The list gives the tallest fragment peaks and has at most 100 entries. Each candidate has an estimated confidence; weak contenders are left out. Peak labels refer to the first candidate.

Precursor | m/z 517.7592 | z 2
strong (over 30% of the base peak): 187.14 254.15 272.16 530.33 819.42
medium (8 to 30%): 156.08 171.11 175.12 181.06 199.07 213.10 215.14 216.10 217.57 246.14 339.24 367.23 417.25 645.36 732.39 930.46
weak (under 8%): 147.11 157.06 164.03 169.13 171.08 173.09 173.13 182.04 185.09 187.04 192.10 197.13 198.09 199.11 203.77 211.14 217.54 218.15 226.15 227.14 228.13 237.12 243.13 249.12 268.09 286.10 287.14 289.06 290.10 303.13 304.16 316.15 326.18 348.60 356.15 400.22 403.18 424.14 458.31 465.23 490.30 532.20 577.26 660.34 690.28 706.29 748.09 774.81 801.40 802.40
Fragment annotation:
175.12: y1
304.16: y2
417.25: y3
530.33: y4
645.36: y5
732.39: y6
819.42: y7
216.10: b2
303.13: b3
287.14: y2-NH3
400.22: y3-NH3
801.40: y7-H2O
802.40: y7-NH3
930.46: y8-NH3
465.23: y8-H2O(2+)
198.09: b2-H2O
199.07: b2-NH3
286.10: b3-NH3
215.14: int LE-CO
243.13: int LE
290.10: int SSD
316.15: int SDL
403.18: int SSDL
Top candidate: SQSSDLLER
ID confidence: 99%
Could also be: none close
Mods: none
Molecular formula: C41H71N13O18
Theoretical neutral mass: 1033.5040 Da
Explained intensity: 52%
Cleavages seen: 7 of 8
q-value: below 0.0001
Protein: Mitotic interactor and substrate of PLK1 (MISP, Q8IVT2)
Organism: Homo sapiens

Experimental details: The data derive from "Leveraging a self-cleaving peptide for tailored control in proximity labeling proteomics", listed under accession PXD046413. Species sampled: Homo sapiens. Experimental condition: material: cells; extract: streptavidin pull-down of biotinylated proteins. Proteolytic enzyme: trypsin. Instrument | Q Exactive HF. These are deconvoluted peaks, so an ion of higher charge, the precursor included, can appear at its 1+ m/z.